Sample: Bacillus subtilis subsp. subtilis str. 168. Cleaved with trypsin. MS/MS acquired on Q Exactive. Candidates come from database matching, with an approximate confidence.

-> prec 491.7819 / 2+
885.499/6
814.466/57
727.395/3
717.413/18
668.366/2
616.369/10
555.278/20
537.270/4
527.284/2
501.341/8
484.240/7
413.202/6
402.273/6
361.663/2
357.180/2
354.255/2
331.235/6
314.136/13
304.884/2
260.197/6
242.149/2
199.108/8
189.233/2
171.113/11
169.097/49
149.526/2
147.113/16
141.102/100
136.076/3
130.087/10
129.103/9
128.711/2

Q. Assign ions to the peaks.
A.
ion	m/z
y1	147.113
y2	260.197
y3	331.235
y4	402.273
y5	501.341
y6	616.369
y7	717.413
y8	814.466
y9	885.499
b2	169.097
y1-18	129.103
y1-17	130.087
a2	141.102
int VA	171.113
int PT	199.108
int VAA	242.149
int PTD	314.136
int DVAA	357.180
int PTDV	413.202
int PTDVA	484.240
int PTDVAA	555.278

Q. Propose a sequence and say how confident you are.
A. PAPTDVAAIK, probability 0.99

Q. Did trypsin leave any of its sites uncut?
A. None were missed.

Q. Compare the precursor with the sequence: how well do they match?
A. Using the theoretical m/z of 491.7820, one obtains an error of -0.3 ppm.